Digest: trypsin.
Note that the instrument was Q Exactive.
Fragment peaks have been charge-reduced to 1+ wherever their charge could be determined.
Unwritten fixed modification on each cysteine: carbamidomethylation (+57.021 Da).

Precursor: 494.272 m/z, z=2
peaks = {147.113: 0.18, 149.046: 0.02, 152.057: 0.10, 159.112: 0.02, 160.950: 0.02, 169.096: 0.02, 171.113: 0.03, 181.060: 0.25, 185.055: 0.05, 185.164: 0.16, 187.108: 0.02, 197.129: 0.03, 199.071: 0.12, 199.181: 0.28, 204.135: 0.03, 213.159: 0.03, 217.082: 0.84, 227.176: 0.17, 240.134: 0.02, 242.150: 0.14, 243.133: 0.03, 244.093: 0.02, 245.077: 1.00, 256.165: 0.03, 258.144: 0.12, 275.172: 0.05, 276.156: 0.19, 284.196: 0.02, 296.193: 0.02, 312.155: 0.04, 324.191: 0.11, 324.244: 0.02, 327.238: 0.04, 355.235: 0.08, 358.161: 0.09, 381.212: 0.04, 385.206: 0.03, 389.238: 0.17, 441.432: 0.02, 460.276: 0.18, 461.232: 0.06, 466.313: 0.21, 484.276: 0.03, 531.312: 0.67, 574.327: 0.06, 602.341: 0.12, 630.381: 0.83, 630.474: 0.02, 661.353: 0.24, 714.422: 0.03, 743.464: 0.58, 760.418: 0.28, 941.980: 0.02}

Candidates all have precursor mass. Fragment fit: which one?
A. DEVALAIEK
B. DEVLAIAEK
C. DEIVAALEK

The peptide is DEIVAALEK (C). The number of matched b and y ions is 6 for A, 6 for B and 9 for C.

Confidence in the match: very strong
Ions assigned:
147.113,y1
171.113,internal VA
185.164,internal IV-CO
213.159,internal IV
217.082,a2
242.150,internal VAA
243.133,internal EI
245.077,b2
256.165,internal AAL
258.144,y2-H2O
276.156,y2
284.196,internal IVA
355.235,internal IVAA
358.161,b3
385.206,internal AALE
389.238,y3
460.276,y4
531.312,y5
630.381,y6
743.464,y7